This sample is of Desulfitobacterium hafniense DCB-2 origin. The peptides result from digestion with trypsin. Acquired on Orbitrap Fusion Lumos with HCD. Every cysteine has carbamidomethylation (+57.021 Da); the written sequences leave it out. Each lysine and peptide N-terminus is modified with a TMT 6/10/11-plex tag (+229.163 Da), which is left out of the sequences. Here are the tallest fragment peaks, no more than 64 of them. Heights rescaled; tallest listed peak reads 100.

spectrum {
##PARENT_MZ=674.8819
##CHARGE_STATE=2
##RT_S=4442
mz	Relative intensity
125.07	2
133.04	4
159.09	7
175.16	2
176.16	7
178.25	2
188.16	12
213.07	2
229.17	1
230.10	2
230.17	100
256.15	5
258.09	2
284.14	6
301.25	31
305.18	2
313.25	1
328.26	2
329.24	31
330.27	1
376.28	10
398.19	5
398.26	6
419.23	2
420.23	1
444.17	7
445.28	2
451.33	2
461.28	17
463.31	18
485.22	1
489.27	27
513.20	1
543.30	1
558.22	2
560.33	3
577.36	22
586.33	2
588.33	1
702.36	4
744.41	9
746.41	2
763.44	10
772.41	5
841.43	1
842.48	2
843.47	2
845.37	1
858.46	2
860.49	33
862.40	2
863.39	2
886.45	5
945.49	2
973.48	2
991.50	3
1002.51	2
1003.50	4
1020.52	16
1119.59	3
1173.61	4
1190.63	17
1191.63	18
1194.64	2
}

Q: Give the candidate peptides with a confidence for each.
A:
* VCPWNSK (confidence 99%)

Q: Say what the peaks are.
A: 133.04 is imm C(cam), 159.09 is imm W, 230.10 is int CP-CO, 230.17 is cleaved tag, 256.15 is int PW-CO, 258.09 is int CP, 284.14 is int PW, 301.25 is a1, 329.24 is b1, 376.28 is y1, 398.19 is int PWN, 444.17 is int CPW, 461.28 is a2, 463.31 is y2, 485.22 is int PWNS, 489.27 is b2, 558.22 is int CPWN, 560.33 is y3-NH3, 577.36 is y3, 586.33 is b3, 744.41 is a4, 746.41 is y4-NH3, 763.44 is y4, 772.41 is b4, 842.48 is y5-H2O, 843.47 is y5-NH3, 858.46 is a5, 860.49 is y5, 886.45 is b5, 945.49 is a6, 973.48 is b6, 1002.51 is y6-H2O, 1003.50 is y6-NH3, 1020.52 is y6